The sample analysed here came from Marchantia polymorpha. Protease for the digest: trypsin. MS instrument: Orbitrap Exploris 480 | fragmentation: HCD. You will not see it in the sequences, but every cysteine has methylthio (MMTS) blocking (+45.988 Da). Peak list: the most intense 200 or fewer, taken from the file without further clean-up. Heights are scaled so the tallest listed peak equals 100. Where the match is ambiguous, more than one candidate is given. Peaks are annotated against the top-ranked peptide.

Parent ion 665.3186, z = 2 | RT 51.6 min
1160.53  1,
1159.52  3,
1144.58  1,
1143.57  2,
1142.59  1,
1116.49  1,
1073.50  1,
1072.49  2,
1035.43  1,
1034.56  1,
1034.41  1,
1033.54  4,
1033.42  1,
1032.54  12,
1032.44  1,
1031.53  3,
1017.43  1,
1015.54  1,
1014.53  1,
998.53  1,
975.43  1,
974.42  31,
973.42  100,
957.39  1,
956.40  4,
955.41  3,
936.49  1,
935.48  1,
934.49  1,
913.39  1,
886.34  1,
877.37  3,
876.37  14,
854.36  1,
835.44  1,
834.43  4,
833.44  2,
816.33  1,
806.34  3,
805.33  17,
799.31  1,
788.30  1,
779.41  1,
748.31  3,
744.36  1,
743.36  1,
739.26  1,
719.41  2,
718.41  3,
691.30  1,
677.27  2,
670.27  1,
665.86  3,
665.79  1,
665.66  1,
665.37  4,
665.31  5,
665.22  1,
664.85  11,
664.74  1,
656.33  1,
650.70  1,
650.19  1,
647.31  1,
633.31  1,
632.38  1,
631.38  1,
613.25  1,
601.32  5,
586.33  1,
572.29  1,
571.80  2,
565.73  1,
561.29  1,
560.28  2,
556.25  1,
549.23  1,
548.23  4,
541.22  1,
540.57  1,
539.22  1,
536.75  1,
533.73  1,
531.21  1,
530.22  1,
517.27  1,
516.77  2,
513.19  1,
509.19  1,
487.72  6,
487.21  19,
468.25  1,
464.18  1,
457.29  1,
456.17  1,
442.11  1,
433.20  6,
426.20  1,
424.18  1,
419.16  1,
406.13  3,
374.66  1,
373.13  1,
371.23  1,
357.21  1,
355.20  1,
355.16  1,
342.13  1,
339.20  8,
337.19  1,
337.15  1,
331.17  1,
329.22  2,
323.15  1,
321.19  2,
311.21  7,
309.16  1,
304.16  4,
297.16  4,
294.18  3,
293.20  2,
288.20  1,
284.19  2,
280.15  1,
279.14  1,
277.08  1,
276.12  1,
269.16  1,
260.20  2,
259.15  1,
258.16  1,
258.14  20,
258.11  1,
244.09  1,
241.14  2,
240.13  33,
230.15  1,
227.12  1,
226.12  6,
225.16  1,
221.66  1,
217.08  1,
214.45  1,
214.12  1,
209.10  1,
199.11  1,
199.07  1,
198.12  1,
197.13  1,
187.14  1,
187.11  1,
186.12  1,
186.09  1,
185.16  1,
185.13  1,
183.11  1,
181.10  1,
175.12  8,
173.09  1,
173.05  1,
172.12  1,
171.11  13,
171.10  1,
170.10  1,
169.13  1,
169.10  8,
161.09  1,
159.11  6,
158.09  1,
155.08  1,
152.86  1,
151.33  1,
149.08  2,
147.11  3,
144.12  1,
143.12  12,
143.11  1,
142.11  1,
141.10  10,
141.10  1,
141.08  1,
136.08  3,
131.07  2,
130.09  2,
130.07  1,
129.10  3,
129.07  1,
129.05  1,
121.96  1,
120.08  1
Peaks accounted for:
  129.07 int AG
  141.10 int PA-CO
  142.11 int PA-CO isotope
  143.12 a2
  144.12 a2 isotope
  158.09 y1-NH3
  159.11 int SV-CO
  169.10 int PA
  169.13 int VP-CO
  170.10 int PA isotope
  171.11 b2
  172.12 b2 isotope
  175.12 y1
  187.11 int SV
  197.13 int VP
  226.12 int PAG
  227.12 int PAG isotope
  230.15 a3
  240.13 b3-H2O
  241.14 b3-H2O isotope
  258.11 int GAE
  258.14 b3
  259.15 b3 isotope
  297.16 int PAGA
  304.16 y2
  329.22 a4
  339.20 b4-H2O
  355.20 int SVPA
  357.21 b4
  373.13 int GAED
  374.66 y6++
  426.20 int PAGAE
  433.20 y3
  487.21 y9++
  487.72 y9++ isotope
  530.22 y4-H2O
  531.21 y4-NH3
  536.75 y10++
  541.22 int PAGAED
  548.23 y4
  549.23 y4 isotope
  677.27 y5
  748.31 y6
  788.30 y7-NH3
  805.33 y7
  806.34 y7 isotope
  876.37 y8
  877.37 y8 isotope
  955.41 y9-H2O
  956.40 y9-NH3
  973.42 y9
  974.42 y9 isotope
  975.43 y9 2nd isotope
  1072.49 y10
  1159.52 y11
  1160.53 y11 isotope
Suggested sequence: GLSVPAGAEDEER
Confidence: confident, 99%
PTMs: none | Explained intensity: 68% | Backbone bonds with an ion: 11 of 12 | Measured neutral mass: 1328.623 Da | Order not shown by the fragments: G1-L2